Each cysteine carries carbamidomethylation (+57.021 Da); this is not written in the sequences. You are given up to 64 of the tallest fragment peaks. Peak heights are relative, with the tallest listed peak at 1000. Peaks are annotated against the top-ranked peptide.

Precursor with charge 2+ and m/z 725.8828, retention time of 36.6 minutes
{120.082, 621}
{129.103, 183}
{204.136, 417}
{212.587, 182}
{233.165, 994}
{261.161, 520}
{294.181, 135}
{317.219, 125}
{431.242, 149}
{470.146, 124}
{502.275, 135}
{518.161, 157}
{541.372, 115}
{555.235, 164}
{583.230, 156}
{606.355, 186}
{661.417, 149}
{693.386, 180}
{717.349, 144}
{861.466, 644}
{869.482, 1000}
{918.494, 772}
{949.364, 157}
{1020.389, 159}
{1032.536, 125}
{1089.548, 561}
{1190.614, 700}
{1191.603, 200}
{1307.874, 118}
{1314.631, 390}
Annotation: 204.136 is y2 +GK, 317.219 is y3 +L, 606.355 is y6 +STT, 693.386 is y7 +S, 861.466 is y9 +PA, 431.242 is y9++, 918.494 is y10 +G, 1032.536 is y11 +N, 1089.548 is y12 +G, 1190.614 is y13 +T, 261.161 is b2 +IF, 129.103 is y1-H2O, 233.165 is a2, 120.082 is immonium F
Suggested sequence: IFTGNGPASSTTLGK (confidence 0.99)
PTMs: none
Elemental formula: C63H103N17O22
Calculated mass: 1449.7464 Da
Mass error: +3.2 ppm
Explained intensity: 64%
Backbone bonds with an ion: 9 of 14
Observed mass: 1449.751 Da
Residues the ladder does not order: I1-F2, P7-A8, S10-T12, G14-K15

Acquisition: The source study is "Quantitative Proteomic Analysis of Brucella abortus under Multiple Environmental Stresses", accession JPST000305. The sample comes from Brucella abortus. Brucella abortus was exposed for 3 h to seven single stresses (serum, nutrient starvation, acid/heat/salt/osmotic, peroxide/nitric oxide, oxygen deficiency, iron limitation, polymyxin B) and a combined multi-stress, then compared with a control grown in tryptic soy broth. Label-free proteomics quantified the proteome changes, with two biological and two technical replicates per condition. Recorded for this sample: strain: 104-M; material: cells. Proteolysis: trypsin. Spectra from Q Exactive.